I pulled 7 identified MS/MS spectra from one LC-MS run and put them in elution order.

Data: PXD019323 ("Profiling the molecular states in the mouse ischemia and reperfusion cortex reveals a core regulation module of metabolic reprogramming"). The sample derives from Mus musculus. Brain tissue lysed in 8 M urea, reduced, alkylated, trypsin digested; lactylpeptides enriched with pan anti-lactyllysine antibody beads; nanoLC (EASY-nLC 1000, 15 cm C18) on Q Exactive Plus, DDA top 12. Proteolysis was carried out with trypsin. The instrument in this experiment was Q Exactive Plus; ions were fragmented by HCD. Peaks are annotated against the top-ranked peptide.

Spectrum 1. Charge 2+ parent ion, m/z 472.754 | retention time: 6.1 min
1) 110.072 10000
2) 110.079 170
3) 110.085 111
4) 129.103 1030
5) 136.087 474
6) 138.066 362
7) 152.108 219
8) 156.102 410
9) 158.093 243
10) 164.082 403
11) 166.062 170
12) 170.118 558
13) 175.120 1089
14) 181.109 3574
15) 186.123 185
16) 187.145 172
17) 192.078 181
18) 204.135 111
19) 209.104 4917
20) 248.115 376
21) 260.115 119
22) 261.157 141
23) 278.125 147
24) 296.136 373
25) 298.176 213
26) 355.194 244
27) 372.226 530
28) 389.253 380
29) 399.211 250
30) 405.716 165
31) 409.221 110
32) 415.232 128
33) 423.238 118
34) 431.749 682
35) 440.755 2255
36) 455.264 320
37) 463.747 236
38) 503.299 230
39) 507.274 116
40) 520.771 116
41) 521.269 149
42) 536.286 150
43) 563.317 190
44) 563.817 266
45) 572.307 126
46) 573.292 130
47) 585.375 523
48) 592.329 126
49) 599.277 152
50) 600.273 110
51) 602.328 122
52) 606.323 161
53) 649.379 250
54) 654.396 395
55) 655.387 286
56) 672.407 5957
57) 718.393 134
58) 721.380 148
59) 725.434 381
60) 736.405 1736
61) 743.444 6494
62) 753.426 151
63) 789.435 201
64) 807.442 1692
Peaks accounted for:
175.12	y1 +R
389.25	y2 +K(hib)
536.29	y3 +M(ox)
649.38	y4 +L
736.41	y5 +S
807.44	y6 +A
209.10	b2 +HA
296.14	b3 +S
409.22	b4 +L
158.09	y1-NH3
372.23	y2-NH3
585.38	y4-CH4SO
672.41	y5-CH4SO
718.39	y5-H2O
743.44	y6-CH4SO
789.44	y6-H2O
278.13	b3-H2O
181.11	a2
440.76	parent-CH4SO(2+)
463.75	parent-H2O(2+)
110.07	H immonium
Candidate: HASLM(ox)K(hib)R
Probability correct: 90%

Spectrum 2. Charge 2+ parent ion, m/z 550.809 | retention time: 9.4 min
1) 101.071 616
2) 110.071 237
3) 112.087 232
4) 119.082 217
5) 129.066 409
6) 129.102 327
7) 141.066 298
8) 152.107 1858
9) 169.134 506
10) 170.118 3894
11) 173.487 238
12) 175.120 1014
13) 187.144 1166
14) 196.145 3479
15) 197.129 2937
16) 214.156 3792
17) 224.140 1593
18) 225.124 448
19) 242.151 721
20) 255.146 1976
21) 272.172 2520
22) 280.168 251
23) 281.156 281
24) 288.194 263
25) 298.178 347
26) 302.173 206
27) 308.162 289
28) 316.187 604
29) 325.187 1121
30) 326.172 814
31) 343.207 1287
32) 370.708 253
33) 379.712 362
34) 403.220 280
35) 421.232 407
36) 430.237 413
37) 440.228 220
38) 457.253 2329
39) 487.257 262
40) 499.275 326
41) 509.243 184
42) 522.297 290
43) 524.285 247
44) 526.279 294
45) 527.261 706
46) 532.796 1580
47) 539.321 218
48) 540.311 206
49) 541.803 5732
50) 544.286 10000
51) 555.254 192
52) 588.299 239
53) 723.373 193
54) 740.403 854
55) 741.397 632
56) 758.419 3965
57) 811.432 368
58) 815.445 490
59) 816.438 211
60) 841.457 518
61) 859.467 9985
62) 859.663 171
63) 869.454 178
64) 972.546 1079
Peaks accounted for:
175.12	y1 +R
272.17	y2 +P
343.21	y3 +A
457.25	y4 +N
544.29	y5 +S
859.47	y7 +TK(hib)
430.24	y7(2+)
972.55	y8 +L
242.15	b2 +QL
255.15	y2-NH3
440.23	y4-NH3
526.28	y5-H2O
527.26	y5-NH3
741.40	y6-NH3
841.46	y7-H2O
421.23	y7-H2O(2+)
224.14	b2-H2O
225.12	b2-NH3
325.19	b3-H2O
326.17	b3-NH3
539.32	b4-H2O
740.40	b6-H2O
811.43	b7-H2O
101.07	a1
214.16	a2
541.80	parent-H2O(2+)
288.19	internal TK(hib)-CO
298.18	internal TK(hib)-H2O
302.17	internal K(hib)S
316.19	internal TK(hib)
403.22	internal TK(hib)S
112.09	R-NH3 immonium
Candidate: QLTK(hib)SNAPR
Probability correct: 90%

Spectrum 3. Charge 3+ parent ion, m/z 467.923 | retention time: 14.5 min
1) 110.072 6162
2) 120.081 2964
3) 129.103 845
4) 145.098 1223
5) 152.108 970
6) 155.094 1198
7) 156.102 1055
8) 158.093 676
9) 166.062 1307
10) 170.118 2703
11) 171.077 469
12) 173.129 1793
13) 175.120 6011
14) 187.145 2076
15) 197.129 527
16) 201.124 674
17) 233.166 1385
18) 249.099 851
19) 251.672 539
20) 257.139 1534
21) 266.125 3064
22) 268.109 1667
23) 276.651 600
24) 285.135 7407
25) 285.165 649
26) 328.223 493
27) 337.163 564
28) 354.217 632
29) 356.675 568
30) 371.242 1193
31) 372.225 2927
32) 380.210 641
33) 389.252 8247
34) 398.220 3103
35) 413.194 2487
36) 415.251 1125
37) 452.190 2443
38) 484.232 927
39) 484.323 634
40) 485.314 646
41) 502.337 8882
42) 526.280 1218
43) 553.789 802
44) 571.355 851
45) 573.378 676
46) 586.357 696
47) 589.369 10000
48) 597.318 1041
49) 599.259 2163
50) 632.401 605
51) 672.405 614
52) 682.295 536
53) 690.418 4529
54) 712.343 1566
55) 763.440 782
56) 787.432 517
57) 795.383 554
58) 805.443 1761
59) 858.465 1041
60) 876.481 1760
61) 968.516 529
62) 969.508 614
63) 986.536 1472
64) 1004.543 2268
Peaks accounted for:
175.12	y1 +R
389.25	y2 +K(hib)
502.34	y3 +L
251.67	y3(2+)
589.37	y4 +S
690.42	y5 +T
805.44	y6 +D
876.48	y7 +A
1004.54	y8 +Q
398.22	b3 +IFH
526.28	b4 +Q
597.32	b5 +A
712.34	b6 +D
356.68	b6(2+)
158.09	y1-NH3
371.24	y2-H2O
372.23	y2-NH3
484.32	y3-H2O
485.31	y3-NH3
571.36	y4-H2O
672.41	y5-H2O
787.43	y6-H2O
858.47	y7-H2O
986.54	y8-H2O
380.21	b3-H2O
795.38	b7-H2O
233.17	a2
173.13	internal SL-CO
201.12	internal SL
257.14	internal FH-CO
266.13	internal HQ
285.14	internal FH
328.22	internal LK(hib)
337.16	internal HQA
413.19	internal FHQ
452.19	internal HQAD
484.23	internal FHQA
110.07	H immonium
120.08	F immonium
Candidate: IFHQADTSLK(hib)R
Probability correct: 90%

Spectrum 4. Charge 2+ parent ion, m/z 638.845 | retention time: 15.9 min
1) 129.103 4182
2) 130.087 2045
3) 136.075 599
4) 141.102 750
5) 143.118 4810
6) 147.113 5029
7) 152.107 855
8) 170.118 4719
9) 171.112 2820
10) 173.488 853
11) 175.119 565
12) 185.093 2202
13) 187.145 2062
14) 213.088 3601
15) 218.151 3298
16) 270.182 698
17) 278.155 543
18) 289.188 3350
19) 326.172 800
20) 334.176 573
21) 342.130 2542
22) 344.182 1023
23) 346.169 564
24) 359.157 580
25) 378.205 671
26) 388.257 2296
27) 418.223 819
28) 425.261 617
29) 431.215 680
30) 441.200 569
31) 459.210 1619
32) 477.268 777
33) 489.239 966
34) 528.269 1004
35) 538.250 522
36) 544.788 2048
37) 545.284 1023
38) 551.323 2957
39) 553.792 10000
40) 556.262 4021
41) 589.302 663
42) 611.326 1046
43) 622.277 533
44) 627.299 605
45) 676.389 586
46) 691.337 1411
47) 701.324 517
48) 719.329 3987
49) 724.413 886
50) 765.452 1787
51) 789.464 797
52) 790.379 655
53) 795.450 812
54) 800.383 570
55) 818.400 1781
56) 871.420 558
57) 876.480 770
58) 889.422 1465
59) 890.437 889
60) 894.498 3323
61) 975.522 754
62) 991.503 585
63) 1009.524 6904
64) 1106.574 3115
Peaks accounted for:
147.11	y1 +K
218.15	y2 +A
289.19	y3 +A
388.26	y4 +V
551.32	y5 +Y
765.45	y6 +K(hib)
894.50	y7 +E
1009.52	y8 +D
1106.57	y9 +P
553.79	y9(2+)
171.11	b2 +VA
129.10	y1-H2O
130.09	y1-NH3
876.48	y7-H2O
991.50	y8-H2O
544.79	y9-H2O(2+)
545.28	y9-NH3(2+)
871.42	b7-H2O
143.12	a2
185.09	internal PD-CO
213.09	internal PD
326.17	internal EK(hib)-H2O
334.18	internal YVA
342.13	internal PDE
344.18	internal EK(hib)
378.21	internal K(hib)Y
441.20	internal DEK(hib)-H2O
459.21	internal DEK(hib)
556.26	internal PDEK(hib)
622.28	internal DEK(hib)Y
719.33	internal PDEK(hib)Y
818.40	internal PDEK(hib)YV
136.08	Y immonium
Candidate: VAPDEK(hib)YVAAK
Probability correct: 90%

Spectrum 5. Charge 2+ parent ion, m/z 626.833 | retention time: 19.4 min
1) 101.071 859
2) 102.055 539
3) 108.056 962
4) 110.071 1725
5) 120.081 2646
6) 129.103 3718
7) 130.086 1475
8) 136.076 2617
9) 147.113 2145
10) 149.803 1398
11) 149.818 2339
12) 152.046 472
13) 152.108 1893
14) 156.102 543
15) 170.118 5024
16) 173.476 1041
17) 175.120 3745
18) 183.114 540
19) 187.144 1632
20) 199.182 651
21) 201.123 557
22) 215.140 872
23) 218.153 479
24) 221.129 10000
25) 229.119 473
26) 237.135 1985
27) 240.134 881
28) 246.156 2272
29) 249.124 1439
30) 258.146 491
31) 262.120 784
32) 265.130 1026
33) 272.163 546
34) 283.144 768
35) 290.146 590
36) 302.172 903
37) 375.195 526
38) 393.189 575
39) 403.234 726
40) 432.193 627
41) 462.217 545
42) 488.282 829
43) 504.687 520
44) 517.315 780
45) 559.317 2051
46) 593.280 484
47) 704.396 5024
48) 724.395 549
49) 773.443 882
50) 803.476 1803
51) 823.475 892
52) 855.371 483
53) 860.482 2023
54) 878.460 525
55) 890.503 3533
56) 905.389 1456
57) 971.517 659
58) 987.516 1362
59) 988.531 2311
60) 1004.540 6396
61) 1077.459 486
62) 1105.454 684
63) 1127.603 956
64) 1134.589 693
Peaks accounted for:
175.12	y1 +R
290.15	y2 +D
403.23	y3 +I
704.40	y5 +SK(hib)
803.48	y6 +V
890.50	y7 +S
1004.54	y8 +N
249.12	b2 +TF
987.52	y8-NH3
1134.59	y9-NH3
432.19	b4-H2O
221.13	a2
120.08	F immonium
Candidate: TFNSVSK(hib)IDR
Probability correct: 90%

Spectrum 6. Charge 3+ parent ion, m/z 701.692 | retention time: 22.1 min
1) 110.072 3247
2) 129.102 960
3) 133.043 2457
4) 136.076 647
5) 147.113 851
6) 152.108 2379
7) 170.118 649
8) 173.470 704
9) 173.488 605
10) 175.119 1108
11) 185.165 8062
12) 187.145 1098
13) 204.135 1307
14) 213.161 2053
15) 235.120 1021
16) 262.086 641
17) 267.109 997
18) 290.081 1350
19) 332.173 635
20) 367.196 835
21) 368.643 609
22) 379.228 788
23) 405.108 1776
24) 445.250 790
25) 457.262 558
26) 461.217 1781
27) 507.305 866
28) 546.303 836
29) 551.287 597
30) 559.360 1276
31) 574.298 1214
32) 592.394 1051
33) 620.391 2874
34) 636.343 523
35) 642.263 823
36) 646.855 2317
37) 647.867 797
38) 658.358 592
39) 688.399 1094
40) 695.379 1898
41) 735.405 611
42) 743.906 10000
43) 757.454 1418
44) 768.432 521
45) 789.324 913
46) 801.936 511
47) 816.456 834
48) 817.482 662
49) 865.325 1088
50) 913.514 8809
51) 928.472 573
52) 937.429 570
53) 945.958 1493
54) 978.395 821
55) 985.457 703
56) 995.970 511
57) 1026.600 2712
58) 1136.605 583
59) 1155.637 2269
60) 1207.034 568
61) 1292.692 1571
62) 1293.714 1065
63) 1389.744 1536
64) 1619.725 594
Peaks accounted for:
175.12	y1 +R
559.36	y4 +GK(hib)I
688.40	y5 +E
816.46	y6 +Q
913.51	y7 +P
457.26	y7(2+)
1026.60	y8 +L
1155.64	y9 +E
1292.69	y10 +H
646.86	y10(2+)
1389.74	y11 +P
695.38	y11(2+)
743.91	y12(2+) +P
945.96	y15(2+) +C(cam)ED
213.16	b2 +LV
735.41	y12-NH3(2+)
937.43	y15-NH3(2+)
185.17	a2
235.12	internal PH
262.09	internal C(cam)E-CO
267.11	internal HE
290.08	internal C(cam)E
332.17	internal PPH
405.11	internal C(cam)ED
461.22	internal PPHE
574.30	internal PPHEL
110.07	H immonium
133.04	C(cam) immonium
Candidate: LVC(cam)EDPPHELPQEGK(hib)IR
Probability correct: 85%

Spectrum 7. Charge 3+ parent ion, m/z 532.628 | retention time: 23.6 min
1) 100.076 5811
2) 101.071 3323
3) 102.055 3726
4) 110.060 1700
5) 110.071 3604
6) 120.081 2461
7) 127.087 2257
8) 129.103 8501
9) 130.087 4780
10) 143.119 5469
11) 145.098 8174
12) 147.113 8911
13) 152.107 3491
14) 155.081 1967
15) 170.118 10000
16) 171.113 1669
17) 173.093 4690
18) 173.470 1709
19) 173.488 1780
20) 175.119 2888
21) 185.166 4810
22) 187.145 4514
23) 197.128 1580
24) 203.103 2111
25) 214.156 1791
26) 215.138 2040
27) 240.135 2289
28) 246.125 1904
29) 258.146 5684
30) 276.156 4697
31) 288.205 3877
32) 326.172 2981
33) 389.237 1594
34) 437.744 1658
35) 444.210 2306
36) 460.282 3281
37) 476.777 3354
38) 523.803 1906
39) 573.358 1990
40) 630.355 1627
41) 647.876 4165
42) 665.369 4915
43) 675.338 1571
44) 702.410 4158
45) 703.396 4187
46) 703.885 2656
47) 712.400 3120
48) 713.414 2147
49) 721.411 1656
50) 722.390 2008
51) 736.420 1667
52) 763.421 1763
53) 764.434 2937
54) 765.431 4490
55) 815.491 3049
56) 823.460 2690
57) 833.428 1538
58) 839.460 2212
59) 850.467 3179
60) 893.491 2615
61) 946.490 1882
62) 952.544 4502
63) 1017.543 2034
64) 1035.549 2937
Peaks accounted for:
147.11	y1 +K
276.16	y2 +E
389.24	y3 +L
460.28	y4 +A
573.36	y5 +L
702.41	y6 +E
815.49	y7 +I
952.54	y8 +H
476.78	y8(2+)
647.88	y10(2+) +K(hib)Q
712.40	y11(2+) +E
173.09	b2 +AT
129.10	y1-H2O
130.09	y1-NH3
258.15	y2-H2O
703.40	y11-H2O(2+)
703.89	y11-NH3(2+)
155.08	b2-H2O
145.10	a2
101.07	Q immonium
102.06	E immonium
110.07	H immonium
Candidate: ATEK(hib)QHIELALEK
Probability correct: 90%